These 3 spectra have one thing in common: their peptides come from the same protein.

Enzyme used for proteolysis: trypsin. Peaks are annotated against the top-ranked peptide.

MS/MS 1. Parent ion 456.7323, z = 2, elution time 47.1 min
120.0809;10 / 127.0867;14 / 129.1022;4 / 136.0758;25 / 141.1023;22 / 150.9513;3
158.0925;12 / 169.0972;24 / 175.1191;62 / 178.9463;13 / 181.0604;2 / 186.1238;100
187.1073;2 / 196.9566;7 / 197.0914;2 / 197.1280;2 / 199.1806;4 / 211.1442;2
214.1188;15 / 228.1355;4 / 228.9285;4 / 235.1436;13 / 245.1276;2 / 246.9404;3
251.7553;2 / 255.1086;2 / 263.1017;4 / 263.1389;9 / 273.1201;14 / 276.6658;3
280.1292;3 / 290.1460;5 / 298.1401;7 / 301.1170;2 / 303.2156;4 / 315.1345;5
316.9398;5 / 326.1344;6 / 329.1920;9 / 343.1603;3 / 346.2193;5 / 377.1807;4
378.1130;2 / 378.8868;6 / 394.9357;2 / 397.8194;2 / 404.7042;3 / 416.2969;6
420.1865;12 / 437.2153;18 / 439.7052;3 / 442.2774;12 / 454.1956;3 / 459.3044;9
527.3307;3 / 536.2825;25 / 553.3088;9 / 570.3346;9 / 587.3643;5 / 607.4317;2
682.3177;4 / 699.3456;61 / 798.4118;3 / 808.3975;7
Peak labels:
| m/z | ion |
|---|---|
| 120.0809 | F immonium |
| 136.0758 | Y immonium |
| 158.0925 | y1-NH3 |
| 175.1191 | y1 |
| 186.1238 | a2 |
| 197.0914 | b2-NH3 |
| 214.1188 | b2 |
| 235.1436 | internal VY-CO |
| 263.1017 | internal FD |
| 263.1389 | internal VY |
| 273.1201 | y2-NH3 |
| 290.1460 | y2 |
| 377.1807 | b3 |
| 420.1865 | y3-NH3 |
| 437.2153 | y3 |
| 536.2825 | y4 |
| 682.3177 | y5-NH3 |
| 699.3456 | y5 |
| 798.4118 | y6 |
Proposed peptide: NVYVFDR
Match probability: 99%

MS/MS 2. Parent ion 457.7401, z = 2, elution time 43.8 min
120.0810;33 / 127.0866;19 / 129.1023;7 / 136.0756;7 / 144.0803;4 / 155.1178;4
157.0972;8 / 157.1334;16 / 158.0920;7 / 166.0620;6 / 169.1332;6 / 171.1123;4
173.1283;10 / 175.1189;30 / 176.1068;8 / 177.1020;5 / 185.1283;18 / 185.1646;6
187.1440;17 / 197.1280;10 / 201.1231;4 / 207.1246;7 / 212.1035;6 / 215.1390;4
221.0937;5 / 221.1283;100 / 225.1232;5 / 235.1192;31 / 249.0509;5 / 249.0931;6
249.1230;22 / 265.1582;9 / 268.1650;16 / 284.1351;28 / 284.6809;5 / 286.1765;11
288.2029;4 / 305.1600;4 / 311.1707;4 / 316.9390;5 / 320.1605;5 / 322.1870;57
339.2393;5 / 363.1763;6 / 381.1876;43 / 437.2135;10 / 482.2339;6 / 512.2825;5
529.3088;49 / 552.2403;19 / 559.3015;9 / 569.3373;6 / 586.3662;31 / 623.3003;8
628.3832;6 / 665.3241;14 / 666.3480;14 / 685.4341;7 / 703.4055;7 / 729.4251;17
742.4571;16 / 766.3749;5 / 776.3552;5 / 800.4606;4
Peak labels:
| m/z | ion |
|---|---|
| 120.0810 | F immonium |
| 221.1283 | a2 |
| 249.1230 | b2 |
| 268.1650 | internal AIT-H2O |
| 284.1351 | y2 |
| 286.1765 | internal AIT |
| 320.1605 | b3 |
| 363.1763 | y3-H2O |
| 381.1876 | y3 |
| 482.2339 | y4 |
Proposed peptide: TFAITPHQ
Match probability: 98%

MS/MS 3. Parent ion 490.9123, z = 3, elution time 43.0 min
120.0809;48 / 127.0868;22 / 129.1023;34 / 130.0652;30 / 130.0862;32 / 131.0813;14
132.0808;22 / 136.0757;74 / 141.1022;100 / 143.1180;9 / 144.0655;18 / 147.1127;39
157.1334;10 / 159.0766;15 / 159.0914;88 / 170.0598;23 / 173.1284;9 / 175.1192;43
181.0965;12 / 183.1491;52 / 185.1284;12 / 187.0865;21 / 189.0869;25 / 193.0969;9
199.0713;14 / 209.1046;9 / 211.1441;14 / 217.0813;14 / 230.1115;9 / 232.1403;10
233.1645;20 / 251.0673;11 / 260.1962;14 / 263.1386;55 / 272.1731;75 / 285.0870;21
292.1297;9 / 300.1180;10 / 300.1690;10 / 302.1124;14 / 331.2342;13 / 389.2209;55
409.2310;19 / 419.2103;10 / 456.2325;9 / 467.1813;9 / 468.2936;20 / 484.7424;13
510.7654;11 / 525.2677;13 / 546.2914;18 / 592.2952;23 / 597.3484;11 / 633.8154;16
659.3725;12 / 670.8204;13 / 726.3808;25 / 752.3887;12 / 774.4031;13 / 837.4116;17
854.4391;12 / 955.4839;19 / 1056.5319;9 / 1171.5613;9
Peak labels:
| m/z | ion |
|---|---|
| 129.1023 | y1-H2O |
| 130.0862 | y1-NH3 |
| 147.1127 | y1 |
| 159.0914 | W immonium |
| 260.1962 | y2 |
| 272.1731 | a2 |
| 300.1690 | b2 |
| 331.2342 | y3 |
| 419.2103 | y7-NH3^2+ |
| 468.2936 | y4 |
| 726.3808 | y6 |
| 837.4116 | y7-NH3 |
| 854.4391 | y7 |
| 955.4839 | y8 |
| 1056.5319 | y9 |
| 1171.5613 | y10 |
Proposed peptide: IWDTTQEEHALK
Match probability: 98%

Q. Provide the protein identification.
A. Uncharacterized protein (PTSG_10906, F2URC4, Salpingoeca rosetta).

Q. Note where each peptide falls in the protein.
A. IWDTTQEEHALK (150-161), NVYVFDR (568-574), TFAITPHQ (657-664).

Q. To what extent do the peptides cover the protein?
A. Sequence coverage is 4% (27 of 664 residues).